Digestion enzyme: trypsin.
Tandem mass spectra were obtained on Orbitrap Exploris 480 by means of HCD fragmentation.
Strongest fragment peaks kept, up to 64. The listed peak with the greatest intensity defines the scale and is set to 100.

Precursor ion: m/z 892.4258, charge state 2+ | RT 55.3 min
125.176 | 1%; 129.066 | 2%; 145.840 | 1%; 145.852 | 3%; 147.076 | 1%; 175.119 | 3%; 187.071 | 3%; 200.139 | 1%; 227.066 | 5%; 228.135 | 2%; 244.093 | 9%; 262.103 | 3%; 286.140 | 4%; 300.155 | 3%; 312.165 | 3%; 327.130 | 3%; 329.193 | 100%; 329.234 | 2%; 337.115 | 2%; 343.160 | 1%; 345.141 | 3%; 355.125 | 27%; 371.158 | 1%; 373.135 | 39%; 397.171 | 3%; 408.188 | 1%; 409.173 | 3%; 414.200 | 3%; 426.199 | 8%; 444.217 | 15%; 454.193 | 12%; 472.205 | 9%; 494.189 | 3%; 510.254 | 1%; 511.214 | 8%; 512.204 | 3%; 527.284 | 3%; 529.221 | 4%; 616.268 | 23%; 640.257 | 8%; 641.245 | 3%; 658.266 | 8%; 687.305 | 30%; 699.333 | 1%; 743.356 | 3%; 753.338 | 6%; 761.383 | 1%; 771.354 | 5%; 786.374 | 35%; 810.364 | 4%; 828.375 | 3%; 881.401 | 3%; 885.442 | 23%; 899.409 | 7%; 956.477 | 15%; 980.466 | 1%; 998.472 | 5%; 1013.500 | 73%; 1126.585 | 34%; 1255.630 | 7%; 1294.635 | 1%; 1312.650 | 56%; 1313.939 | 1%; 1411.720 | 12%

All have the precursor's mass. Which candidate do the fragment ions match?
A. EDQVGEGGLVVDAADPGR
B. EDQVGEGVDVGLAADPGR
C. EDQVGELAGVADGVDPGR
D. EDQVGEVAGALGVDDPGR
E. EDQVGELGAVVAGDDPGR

E. Number of matched b and y ions: 11 for A, 11 for B, 17 for C, 13 for D and 21 for E.

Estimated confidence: high
Fragment matches: internal GA (129.066), y1 (175.119), internal GE (187.071), internal QV-CO (200.139), b2-H2O (227.066), internal QV (228.135), internal DQ (244.093), internal VGE (286.140), internal GEL (300.155), y3-NH3 (312.165), y3 (329.193), internal DQV (343.160), a3 (345.141), b3-H2O (355.125), b3 (373.135), internal QVGE (414.200), y4 (444.217), b4-H2O (454.193), b4 (472.205), b5-H2O (511.214), b5-NH3 (512.204), b5 (529.221), y6 (616.268), b6-H2O (640.257), b6-NH3 (641.245), b6 (658.266), y7 (687.305), a7 (743.356), b7-H2O (753.338), y16-H2O^2+ (761.383), b7 (771.354), y8 (786.374), b8-H2O (810.364), b8 (828.375), b9-H2O (881.401), y9 (885.442), b9 (899.409), y10 (956.477), b10-H2O (980.466), b10 (998.472), y11 (1013.500), y12 (1126.585), y13 (1255.630), y14-H2O (1294.635), y14 (1312.650), y15 (1411.720)